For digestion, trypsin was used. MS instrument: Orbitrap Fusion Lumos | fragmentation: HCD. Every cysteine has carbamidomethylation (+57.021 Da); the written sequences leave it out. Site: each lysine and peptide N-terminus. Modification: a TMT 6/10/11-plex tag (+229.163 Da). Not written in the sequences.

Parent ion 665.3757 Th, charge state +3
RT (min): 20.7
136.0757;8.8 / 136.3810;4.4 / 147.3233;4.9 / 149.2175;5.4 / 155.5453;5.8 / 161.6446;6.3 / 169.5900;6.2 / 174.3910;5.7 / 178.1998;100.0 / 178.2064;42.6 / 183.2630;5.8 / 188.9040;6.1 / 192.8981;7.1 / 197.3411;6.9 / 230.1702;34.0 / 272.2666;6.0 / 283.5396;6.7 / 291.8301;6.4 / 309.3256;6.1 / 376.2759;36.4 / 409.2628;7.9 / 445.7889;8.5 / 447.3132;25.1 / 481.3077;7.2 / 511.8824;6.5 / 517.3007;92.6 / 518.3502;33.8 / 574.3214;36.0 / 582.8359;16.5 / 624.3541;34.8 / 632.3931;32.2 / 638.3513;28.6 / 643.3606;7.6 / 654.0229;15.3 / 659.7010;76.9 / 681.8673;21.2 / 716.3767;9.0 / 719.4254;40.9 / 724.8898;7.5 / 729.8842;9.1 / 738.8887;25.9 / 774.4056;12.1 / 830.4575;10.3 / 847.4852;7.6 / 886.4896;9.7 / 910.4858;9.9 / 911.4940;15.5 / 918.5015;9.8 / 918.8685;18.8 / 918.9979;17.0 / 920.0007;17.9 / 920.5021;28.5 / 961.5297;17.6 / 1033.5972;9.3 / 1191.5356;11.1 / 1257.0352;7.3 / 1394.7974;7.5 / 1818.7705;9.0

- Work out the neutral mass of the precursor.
  It is 1993.105 Da, since (m/z − 1.00728) × 3 gives that value.

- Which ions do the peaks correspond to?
  230.1702: cleaved tag | 376.2759: y1+ | 409.2628: b3++ | 447.3132: y2+ | 517.3007: b5++ | 518.3502: y3+ | 574.3214: b6++ | 632.3931: y4+ | 638.3513: b7++ | 659.7010: parent-NH3+++ | 681.8673: b8++ | 719.4254: y5+ | 729.8842: b9-H2O++ | 738.8887: b9++ | 774.4056: b10++ | 830.4575: y6-NH3+ | 847.4852: y6+ | 961.5297: y7+ | 1033.5972: b5+

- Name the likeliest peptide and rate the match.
  KTETDNQSNAAK
Certainty: 99%

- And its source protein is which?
  Terminal uridylyltransferase 4 (Tut4, B2RX14), residues 620 to 631.

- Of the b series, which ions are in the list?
  b3, b5, b6, b7, b8, b9 and b10.